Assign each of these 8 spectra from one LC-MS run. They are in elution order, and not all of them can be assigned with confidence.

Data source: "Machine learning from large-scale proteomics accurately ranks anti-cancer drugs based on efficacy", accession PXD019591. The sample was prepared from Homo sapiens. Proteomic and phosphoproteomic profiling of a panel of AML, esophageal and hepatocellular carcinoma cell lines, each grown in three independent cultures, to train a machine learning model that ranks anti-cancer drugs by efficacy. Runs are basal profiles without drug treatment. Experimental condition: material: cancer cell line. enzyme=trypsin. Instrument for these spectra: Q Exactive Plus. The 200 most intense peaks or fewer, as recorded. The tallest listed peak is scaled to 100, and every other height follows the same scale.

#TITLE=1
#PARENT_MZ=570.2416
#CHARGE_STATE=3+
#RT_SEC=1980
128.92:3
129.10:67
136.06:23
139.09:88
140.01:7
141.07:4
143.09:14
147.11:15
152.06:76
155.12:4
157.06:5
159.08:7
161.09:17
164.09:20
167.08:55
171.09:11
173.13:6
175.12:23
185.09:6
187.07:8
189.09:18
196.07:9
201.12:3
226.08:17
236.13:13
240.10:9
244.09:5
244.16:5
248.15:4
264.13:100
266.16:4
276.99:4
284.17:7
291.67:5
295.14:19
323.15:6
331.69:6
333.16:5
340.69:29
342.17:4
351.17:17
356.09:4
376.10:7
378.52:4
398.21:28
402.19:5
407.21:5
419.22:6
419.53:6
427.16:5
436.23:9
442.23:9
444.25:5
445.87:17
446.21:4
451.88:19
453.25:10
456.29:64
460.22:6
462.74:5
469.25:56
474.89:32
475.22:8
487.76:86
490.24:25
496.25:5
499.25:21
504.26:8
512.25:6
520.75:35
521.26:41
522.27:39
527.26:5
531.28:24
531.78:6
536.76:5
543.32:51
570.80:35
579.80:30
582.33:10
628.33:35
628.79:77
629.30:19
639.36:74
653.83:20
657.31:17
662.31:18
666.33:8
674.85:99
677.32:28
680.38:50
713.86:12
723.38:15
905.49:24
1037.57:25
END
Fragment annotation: y1+ 175.12 | y4+ 456.29 | y5+ 543.32 | y6+ 680.38 | y6++ 340.69 | y8+ 905.49 | y8++ 453.25 | y9++ 536.76 | y11++ 628.79 | y12++ 677.32 | y12+++ 451.88 | b2+ 189.09 | b3+ 356.09 | y6-H2O++ 331.69 | y8-H2O++ 444.25 | y9-H3PO4++ 487.76 | y10-H3PO4++ 531.28 | y11-H3PO4++ 579.80 | y12-H3PO4++ 628.33 | a2+ 161.09 | y10-H3PO4++ isotope 531.78 | y11++ isotope 629.30
Ranking:
* TSS(ph)PPSS(ph)PQHSPALR | 90%
* T(ph)SSPPSS(ph)PQHSPALR | 5%
The doubt is over which residue is modified.
Share of listed intensity explained: 31%

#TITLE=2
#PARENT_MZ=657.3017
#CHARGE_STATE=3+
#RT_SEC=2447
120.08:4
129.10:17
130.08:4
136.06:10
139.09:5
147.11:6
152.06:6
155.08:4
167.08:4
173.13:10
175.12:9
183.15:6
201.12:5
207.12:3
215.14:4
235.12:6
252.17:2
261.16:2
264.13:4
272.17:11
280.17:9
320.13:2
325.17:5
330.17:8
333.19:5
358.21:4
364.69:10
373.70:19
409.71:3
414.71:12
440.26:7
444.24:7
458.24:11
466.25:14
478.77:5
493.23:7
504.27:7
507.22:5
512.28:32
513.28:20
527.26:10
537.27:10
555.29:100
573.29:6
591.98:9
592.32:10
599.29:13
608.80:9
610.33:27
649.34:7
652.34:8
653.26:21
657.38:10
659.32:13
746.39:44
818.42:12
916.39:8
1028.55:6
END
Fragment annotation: y1+ 147.11 | y2+ 261.16 | y3+ 358.21 | y5+ 512.28 | y6+ 649.34 | y6++ 325.17 | y7+ 746.39 | y7++ 373.70 | y9++ 478.77 | y12++ 659.32 | b5+ 653.26 | y1-H2O+ 129.10 | y1-NH3+ 130.08 | y12-H3PO4++ 610.33 | b4-H3PO4+ 440.26 | b5-H3PO4+ 555.29 | b6-H3PO4+ 652.34 | b8-H3PO4+ 916.39 | b9-H3PO4++ 507.22 | GP internal 155.08 | PH-CO internal 207.12 | TL internal 215.14 | PH internal 235.12
Ranking:
* RTLS(ph)DPPS(ph)PLPHGPPNK | 65%
* RT(ph)LSDPPS(ph)PLPHGPPNK | 35%
The doubt is over which residue is modified.

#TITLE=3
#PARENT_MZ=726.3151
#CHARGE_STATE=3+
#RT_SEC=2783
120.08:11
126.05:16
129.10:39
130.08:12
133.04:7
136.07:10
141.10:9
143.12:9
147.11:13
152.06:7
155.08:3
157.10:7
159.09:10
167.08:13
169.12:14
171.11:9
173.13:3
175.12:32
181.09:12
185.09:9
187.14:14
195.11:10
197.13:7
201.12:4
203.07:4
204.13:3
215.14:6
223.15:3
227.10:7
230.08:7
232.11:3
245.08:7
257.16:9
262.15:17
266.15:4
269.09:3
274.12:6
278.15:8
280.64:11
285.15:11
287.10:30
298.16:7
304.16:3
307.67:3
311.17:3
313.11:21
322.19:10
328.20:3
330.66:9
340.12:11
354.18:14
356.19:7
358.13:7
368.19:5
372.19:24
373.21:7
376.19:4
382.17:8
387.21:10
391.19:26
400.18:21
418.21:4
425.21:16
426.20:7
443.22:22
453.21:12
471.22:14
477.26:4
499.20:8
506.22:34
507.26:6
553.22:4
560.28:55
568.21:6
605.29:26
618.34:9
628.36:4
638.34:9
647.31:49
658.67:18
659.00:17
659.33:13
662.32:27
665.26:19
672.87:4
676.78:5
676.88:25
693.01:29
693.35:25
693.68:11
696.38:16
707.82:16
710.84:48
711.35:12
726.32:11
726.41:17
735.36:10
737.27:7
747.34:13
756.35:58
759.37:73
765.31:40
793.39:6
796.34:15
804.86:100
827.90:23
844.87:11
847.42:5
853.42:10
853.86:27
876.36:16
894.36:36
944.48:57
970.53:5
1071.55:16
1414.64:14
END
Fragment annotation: y1+ 175.12 | y3+ 376.19 | y5+ 560.28 | y5++ 280.64 | y6+ 647.31 | y9+ 944.48 | y16++ 853.86 | b3+ 230.08 | b4+ 287.10 | b5+ 400.18 | b6+ 471.22 | y7-NH3++ 372.19 | y10-H3PO4++ 507.26 | y14-H3PO4+ 1414.64 | y14-H3PO4++ 707.82 | y15-H3PO4++ 756.35 | b4-H2O+ 269.09 | b5-H2O+ 382.17 | b6-H2O+ 453.21 | a6+ 443.22 | parent+++ 726.32 | APP internal 266.15 | GGGL internal 285.15 | PPGSC(cam) internal 499.20 | Imm-C(cam) 133.04
Ranking:
* DGGGLAPPPGSC(cam)S(ph)PSLSPSSNR | 95%
Share of listed intensity explained: 29%

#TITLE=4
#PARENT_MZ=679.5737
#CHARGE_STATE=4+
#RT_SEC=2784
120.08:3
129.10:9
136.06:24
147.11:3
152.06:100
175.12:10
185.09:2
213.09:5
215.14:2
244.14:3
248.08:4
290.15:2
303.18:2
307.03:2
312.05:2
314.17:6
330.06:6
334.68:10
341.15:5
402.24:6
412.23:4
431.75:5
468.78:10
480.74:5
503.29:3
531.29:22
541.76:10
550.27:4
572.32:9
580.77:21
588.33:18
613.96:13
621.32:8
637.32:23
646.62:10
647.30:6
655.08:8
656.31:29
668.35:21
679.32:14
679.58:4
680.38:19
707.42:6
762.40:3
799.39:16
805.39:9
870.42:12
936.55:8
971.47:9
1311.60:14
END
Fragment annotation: y1+ 175.12 | y2+ 303.18 | y3+ 402.24 | y4+ 531.29 | y5+ 668.35 | y5++ 334.68 | y6+ 799.39 | y7+ 870.42 | y8+ 971.47 | y9++ 550.27 | y11+ 1311.60 | y11++ 656.31 | b2+ 244.14 | b8++ 480.74 | b10++ 580.77 | b11++ 637.32 | y9-NH3++ 541.76 | y11-H2O++ 647.30 | b4-H3PO4+ 412.23 | b7-H2O+ 805.39 | b8-H3PO4++ 431.75 | b11-H3PO4++ 588.33 | parent-H3PO4++++ 655.08 | PD-CO internal 185.09 | PD internal 213.09 | AEL internal 314.17 | PDQ internal 341.15
Ranking:
* RSS(ph)VLVTHAELMPDQTAMHEVQR | 85%
* RS(ph)SVLVTHAELMPDQTAMHEVQR | 10%
The doubt is over which residue is modified.
Share of listed intensity explained: 52%

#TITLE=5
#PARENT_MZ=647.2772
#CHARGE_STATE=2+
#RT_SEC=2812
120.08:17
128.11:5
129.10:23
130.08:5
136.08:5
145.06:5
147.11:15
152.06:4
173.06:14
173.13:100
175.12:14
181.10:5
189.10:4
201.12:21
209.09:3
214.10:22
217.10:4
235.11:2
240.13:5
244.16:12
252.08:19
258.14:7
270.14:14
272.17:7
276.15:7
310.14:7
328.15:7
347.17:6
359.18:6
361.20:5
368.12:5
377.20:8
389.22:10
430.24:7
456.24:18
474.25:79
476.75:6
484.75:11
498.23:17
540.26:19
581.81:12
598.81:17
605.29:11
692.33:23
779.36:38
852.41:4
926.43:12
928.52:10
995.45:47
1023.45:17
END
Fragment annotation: y1+ 147.11 | y2+ 276.15 | y3+ 377.20 | y4+ 474.25 | y5+ 605.29 | y6+ 692.33 | y7+ 779.36 | y8+ 926.43 | b2+ 201.12 | b3+ 368.12 | y1-H2O+ 129.10 | y1-NH3+ 130.08 | y2-H2O+ 258.14 | y4-H2O+ 456.24 | y9-H3PO4+ 995.45 | y9-H3PO4++ 498.23 | b3-H3PO4+ 270.14 | a2+ 173.13 | FS-H2O internal 217.10 | FS internal 235.11 | PTE-H2O internal 310.14 | PTE internal 328.15 | Imm-F 120.08
Ranking:
* TVS(ph)FSSMPTEK | 99%
Share of listed intensity explained: 66%

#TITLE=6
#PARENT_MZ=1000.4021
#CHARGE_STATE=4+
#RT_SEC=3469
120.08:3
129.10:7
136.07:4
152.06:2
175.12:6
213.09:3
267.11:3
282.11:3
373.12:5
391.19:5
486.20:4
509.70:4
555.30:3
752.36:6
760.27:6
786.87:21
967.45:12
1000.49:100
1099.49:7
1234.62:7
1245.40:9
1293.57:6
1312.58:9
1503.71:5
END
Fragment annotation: y1+ 175.12 | y3+ 391.19 | y9+ 1099.49 | y11+ 1293.57 | y13+ 1503.71 | y13++ 752.36 | b2+ 267.11 | b10+ 1245.40 | y14-H3PO4++ 786.87 | b9-H3PO4++ 509.70 | b13-H3PO4++ 760.27 | PD internal 213.09 | PDC(cam) internal 373.12 | PDC(cam)I internal 486.20
Ranking:
* HETS(ph)DHEAEEPDC(cam)IISEAPTS(ph)PLGHLTSEYDTDR | 55%
* HET(ph)SDHEAEEPDC(cam)IISEAPTS(ph)PLGHLTSEYDTDR | 30%
* something unlisted | 15%
The doubt is over which residue is modified.

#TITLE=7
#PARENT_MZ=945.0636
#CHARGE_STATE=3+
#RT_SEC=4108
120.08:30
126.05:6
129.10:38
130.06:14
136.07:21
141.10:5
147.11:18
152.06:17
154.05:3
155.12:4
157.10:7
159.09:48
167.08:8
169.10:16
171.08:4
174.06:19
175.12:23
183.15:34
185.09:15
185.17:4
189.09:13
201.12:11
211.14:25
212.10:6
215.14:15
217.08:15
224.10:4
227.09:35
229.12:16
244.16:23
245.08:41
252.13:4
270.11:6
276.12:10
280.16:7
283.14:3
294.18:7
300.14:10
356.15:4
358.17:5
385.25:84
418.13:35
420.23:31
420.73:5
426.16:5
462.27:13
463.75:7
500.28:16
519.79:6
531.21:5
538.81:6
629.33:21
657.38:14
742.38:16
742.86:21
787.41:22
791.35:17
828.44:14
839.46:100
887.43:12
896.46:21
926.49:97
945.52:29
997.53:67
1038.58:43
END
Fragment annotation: y1+ 175.12 | y3+ 385.25 | y4+ 500.28 | y5+ 629.33 | y7+ 839.46 | y7++ 420.23 | y8+ 926.49 | y8++ 463.75 | y9+ 997.53 | a2+ 215.14 | PS-CO internal 157.10 | PS-H2O internal 167.08 | PL-CO internal 183.15 | PS internal 185.09 | PL internal 211.14 | GPG internal 212.10 | DE-CO internal 217.08 | DE internal 245.08 | PGD internal 270.11 | Imm-W 159.09 | y7++ isotope 420.73
Ranking:
* LEGPGDEDADGAGS(ph)PSDWASPLEDPLR | 60%
* LEGPGDEDADGAGSPS(ph)DWASPLEDPLR | 25%
The doubt is over which residue is modified.

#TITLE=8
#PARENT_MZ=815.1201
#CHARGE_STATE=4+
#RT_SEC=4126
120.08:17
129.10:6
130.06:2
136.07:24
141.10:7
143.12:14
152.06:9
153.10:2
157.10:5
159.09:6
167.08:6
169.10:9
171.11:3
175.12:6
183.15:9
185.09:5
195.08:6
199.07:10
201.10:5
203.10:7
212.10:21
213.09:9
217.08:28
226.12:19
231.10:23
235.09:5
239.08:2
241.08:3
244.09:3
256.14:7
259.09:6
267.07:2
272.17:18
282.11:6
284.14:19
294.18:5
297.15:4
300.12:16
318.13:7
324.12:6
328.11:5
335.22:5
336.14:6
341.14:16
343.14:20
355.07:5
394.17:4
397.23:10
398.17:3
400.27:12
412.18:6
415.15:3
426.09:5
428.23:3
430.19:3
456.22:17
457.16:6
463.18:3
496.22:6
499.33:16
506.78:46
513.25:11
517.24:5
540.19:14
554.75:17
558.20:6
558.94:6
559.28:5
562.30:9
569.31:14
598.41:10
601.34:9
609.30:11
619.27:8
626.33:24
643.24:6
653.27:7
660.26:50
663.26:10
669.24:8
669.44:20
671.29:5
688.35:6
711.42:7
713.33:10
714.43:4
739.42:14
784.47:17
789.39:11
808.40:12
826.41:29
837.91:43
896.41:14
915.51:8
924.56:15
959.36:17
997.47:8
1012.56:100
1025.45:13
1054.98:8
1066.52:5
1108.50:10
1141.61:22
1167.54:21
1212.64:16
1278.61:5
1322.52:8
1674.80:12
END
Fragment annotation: y1+ 175.12 | y2+ 272.17 | y3+ 400.27 | y4+ 499.33 | y6+ 669.44 | y6++ 335.22 | y7+ 784.47 | y8+ 915.51 | y9+ 1012.56 | y9++ 506.78 | y10+ 1141.61 | y11+ 1212.64 | y12++ 688.35 | y14++ 789.39 | y15+ 1674.80 | y15++ 837.91 | y15+++ 558.94 | y18++ 997.47 | y19++ 1054.98 | y21++ 1167.54 | y10-H2O++ 562.30 | b2-H2O+ 169.10 | b5-H3PO4+ 430.19 | b7-H3PO4+ 713.33 | b8-H3PO4+ 826.41 | AV-CO internal 143.12 | PS-CO internal 157.10 | PS-H2O internal 167.08 | AV internal 171.11 | PS internal 185.09 | DP internal 213.09 | PQ internal 226.12 | QD internal 244.09 | PW-CO internal 256.14 | DPS-H2O internal 282.11 | PW internal 284.14 | DPS internal 300.12 | PQD internal 341.14 | PWL internal 397.23 | PQDG internal 398.17 | PSDY internal 463.18 | PQDGFD internal 660.26 | PSDYAE internal 663.26 | Imm-F 120.08 | Imm-Y 136.07 | Imm-W 159.09 | y15+++ isotope 559.28
Ranking:
* SVSSS(ph)PWLPQDGFDPSDYAEPMDAVVKPR | 50%
* S(ph)VSSSPWLPQDGFDPSDYAEPMDAVVKPR | 25%
* SVSS(ph)SPWLPQDGFDPSDYAEPMDAVVKPR | 15%
* SVS(ph)SSPWLPQDGFDPSDYAEPMDAVVKPR | 10%
The doubt is over which residue is modified.